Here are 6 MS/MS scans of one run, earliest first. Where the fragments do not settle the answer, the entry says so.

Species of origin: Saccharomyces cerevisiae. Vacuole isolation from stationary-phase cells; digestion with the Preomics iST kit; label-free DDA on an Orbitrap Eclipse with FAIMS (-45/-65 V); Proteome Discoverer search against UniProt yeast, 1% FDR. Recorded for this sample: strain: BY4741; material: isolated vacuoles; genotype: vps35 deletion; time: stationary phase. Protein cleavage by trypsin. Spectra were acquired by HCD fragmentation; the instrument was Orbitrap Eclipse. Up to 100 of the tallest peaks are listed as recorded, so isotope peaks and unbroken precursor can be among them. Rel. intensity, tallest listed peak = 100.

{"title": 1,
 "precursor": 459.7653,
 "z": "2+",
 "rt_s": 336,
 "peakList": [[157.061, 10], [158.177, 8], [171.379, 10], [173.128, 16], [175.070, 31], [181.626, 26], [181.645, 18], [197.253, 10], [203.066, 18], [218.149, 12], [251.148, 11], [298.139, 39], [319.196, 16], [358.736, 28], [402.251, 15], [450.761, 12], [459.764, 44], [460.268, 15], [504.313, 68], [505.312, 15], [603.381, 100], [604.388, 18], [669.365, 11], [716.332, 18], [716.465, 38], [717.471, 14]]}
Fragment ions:
y2 +AK	218.149
y3 +T	319.196
y4 +K(cam)	504.313
y5 +V	603.381
y6 +L	716.465
y6++	358.736
y7++ +S	402.251
b2 +DS	203.066
b3-H2O	298.139
a2	175.070
prec-H2O++	450.761
prec++	459.764
prec++ isotope	460.268
y5 isotope	604.388
y6 isotope	717.471
Match: DSLVK(cam)TAK 90%
Modifications: carbamidomethylation on K5 | Calculated monoisotopic mass: 917.5182 Da | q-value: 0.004 | From protein: Meiotic sister chromatid recombination protein 1 (MSC1, Q03104)

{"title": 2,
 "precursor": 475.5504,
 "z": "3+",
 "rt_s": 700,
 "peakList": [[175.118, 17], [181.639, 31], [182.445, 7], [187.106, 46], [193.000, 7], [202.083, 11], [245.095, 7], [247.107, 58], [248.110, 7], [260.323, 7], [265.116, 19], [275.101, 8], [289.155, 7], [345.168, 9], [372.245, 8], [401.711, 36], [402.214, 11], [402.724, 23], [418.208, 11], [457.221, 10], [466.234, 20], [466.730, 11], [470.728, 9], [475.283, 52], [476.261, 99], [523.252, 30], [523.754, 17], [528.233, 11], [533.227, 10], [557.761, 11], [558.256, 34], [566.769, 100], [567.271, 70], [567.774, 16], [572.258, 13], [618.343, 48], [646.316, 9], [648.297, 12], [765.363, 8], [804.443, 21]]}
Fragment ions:
y1 +R	175.118
y3 +QD	418.208
y4 +D	533.227
y5++ +R	345.168
y6++ +L	401.711
y7++ +E	466.234
y8++ +N	523.252
y9++ +S	566.769
y10++ +Y	648.297
y7-H2O++	457.221
y9-H2O++	557.761
y9-NH3++	558.256
b2-H2O	275.101
a2	265.116
internal-SN	202.083
y6++ isotope	402.214
y8++ isotope	523.754
y9++ isotope	567.271
y9++ 2nd isotope	567.774
Match: EYSNELRDQDR 99%
Modifications: none | Calculated monoisotopic mass: 1423.6328 Da | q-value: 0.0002 | From protein: Iron transporter FTH1 (FTH1, P38310)

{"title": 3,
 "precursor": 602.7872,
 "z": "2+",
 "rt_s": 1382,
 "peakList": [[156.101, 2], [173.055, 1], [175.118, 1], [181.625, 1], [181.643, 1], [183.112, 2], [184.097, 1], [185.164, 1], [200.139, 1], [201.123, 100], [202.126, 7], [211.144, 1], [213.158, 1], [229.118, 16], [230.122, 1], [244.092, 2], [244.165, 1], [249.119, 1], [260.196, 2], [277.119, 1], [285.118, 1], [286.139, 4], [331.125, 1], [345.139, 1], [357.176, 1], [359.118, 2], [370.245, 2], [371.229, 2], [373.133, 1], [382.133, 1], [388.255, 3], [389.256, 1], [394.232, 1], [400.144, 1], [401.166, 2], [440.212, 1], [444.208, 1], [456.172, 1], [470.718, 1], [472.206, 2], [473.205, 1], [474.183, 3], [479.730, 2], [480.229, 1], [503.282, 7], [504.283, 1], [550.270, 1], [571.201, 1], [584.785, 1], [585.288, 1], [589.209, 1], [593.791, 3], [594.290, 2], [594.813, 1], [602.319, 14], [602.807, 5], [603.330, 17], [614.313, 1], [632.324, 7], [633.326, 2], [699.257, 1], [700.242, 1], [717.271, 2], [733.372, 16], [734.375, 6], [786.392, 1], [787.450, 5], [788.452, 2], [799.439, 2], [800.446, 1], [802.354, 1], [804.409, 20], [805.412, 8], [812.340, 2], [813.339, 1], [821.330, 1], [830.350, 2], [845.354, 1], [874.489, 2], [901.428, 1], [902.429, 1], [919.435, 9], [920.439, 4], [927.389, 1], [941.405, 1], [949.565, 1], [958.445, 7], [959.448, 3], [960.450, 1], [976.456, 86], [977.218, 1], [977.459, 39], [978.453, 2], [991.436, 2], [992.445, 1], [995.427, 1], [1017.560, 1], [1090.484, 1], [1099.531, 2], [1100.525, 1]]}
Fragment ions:
y2 +IK	260.196
y3 +Q	388.255
y4 +D	503.282
y5 +E	632.324
y6 +T	733.372
y7 +A	804.409
y8 +D	919.435
y9 +G	976.456
b2 +DI	229.118
b3 +G	286.139
b4 +D	401.166
b5 +A	472.206
y3-H2O	370.245
y3-NH3	371.229
y5-H2O	614.313
y7-H2O	786.392
y8-H2O	901.428
y9-H2O	958.445
y9-H2O++	479.730
a2	201.123
a5	444.208
internal-GD	173.055
internal-DQ	244.092
internal-GDAT	345.139
internal-DQI	357.176
internal-EDQ	373.133
internal-TEDQ	474.183
a2 isotope	202.126
b2 isotope	230.122
y3 isotope	389.256
b5 isotope	473.205
y9-H2O++ isotope	480.229
y4 isotope	504.283
y5 isotope	633.326
y6 isotope	734.375
y7 isotope	805.412
y8-H2O isotope	902.429
y8 isotope	920.439
y9-H2O isotope	959.448
y9-H2O 2nd isotope	960.450
y9 isotope	977.459
Match: DIGDATEDQIK 99%
Modifications: none | Calculated monoisotopic mass: 1203.5619 Da | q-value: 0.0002 | From protein: Vacuolar v-SNARE NYV1 (NYV1, Q12255)

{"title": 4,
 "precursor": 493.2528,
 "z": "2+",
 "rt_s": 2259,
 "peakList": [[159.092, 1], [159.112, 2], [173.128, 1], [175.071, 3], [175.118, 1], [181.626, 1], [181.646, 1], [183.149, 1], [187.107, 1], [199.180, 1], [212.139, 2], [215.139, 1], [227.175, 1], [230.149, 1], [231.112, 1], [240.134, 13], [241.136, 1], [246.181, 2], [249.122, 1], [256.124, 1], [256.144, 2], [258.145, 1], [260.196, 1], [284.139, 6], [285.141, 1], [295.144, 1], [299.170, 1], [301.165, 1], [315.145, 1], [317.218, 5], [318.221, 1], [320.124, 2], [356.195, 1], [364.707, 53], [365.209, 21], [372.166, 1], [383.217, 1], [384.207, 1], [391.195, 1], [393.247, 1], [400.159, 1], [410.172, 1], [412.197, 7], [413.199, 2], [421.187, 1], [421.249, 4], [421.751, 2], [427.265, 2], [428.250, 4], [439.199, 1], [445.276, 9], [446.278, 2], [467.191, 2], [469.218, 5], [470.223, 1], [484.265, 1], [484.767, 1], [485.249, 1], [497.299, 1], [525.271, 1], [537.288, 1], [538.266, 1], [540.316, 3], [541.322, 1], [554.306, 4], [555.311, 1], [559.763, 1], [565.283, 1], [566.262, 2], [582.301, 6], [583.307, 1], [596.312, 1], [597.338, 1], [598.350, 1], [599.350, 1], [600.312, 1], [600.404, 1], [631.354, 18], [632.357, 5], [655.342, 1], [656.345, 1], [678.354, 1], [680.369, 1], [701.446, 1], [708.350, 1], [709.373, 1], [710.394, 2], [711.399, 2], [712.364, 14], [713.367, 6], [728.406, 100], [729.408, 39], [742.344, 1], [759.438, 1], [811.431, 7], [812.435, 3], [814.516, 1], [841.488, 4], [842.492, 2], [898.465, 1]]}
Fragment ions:
y2 +VK	246.181
y3 +F	393.247
y4 +F	540.316
y5 +D	655.342
y6 +G	712.364
y7 +V	811.431
y8 +S	898.465
b2 +SS	175.071
y4 isotope	541.322
y5 isotope	656.345
y6 isotope	713.367
y7 isotope	812.435
Match: SSVGDFFVK 90%
Modifications: none | Calculated monoisotopic mass: 984.4916 Da | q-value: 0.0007 | From protein: Endoplasmic reticulum mannosyl-oligosaccharide 1,2-alpha-mannosidase (MNS1, P32906)

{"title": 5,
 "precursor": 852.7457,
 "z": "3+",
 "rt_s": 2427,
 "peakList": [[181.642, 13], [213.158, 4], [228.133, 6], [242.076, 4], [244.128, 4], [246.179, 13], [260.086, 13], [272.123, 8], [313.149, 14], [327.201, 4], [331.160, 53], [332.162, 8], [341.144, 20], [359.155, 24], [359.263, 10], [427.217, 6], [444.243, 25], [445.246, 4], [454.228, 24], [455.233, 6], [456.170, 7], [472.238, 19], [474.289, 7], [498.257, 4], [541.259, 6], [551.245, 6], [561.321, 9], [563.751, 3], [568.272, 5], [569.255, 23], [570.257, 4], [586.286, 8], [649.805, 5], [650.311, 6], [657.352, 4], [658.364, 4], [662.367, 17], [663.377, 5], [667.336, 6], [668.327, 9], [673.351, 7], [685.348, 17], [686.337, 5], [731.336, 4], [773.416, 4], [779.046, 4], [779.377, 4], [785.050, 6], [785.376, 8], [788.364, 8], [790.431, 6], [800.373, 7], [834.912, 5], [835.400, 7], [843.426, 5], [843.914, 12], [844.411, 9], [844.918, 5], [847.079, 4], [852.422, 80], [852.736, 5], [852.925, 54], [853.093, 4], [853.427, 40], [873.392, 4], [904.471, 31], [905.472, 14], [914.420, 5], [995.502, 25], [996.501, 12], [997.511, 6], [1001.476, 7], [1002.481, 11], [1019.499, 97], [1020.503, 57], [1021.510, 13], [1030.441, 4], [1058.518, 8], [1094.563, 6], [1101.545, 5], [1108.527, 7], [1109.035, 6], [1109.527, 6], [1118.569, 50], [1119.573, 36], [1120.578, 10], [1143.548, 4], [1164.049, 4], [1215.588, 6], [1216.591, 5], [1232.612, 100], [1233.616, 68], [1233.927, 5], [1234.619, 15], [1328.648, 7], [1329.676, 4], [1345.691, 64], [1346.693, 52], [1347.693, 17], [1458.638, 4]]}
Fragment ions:
y9	995.502
y9++	498.257
y10 +V	1094.563
y17++	1001.476
y19++ +TL	1108.527
y20+++ +H	785.050
b11++	649.805
b12++ +Y	731.336
b10-H2O	1143.548
b11++ isotope	650.311
y9 isotope	996.501
y9 2nd isotope	997.511
y19++ isotope	1109.035
y19++ 2nd isotope	1109.527
Match: TTHTLYDEISHYVPNHTGNSIR with an M+1 precursor 55% / something else 45%

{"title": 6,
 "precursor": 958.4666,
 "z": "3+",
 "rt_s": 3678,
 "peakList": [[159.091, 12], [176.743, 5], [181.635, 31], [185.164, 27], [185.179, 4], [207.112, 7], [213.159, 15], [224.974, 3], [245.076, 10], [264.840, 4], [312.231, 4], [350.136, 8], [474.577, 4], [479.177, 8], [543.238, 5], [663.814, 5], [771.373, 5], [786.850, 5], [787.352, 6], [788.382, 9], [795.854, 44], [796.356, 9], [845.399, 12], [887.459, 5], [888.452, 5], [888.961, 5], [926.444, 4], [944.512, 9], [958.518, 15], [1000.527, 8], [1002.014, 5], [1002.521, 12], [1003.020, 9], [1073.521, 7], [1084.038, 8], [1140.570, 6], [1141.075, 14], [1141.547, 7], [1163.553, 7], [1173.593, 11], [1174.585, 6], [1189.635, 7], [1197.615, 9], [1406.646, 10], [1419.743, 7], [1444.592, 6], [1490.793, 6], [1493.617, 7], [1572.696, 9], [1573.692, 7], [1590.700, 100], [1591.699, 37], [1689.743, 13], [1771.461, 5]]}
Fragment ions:
y10	1173.593
y12 +FV	1419.743
y13 +A	1490.793
y16++ +N(deam)GL	888.452
y18++ +DL	1002.521
y19++ +Y	1084.038
y20++ +N	1141.075
y21++ +I	1197.615
b3 +AYD	350.136
b4 +E	479.177
a2	207.112
y16++ isotope	888.961
y18++ isotope	1003.020
Match: AYDEINYDLN(deam)GLAFVHDQIAGIYTR with an M+1 precursor 85% / something else 15%
Modifications: deamidation on N10 | Calculated monoisotopic mass: 2871.3715 Da | From protein: DOCK-like protein 1 (DCK1, Q06409)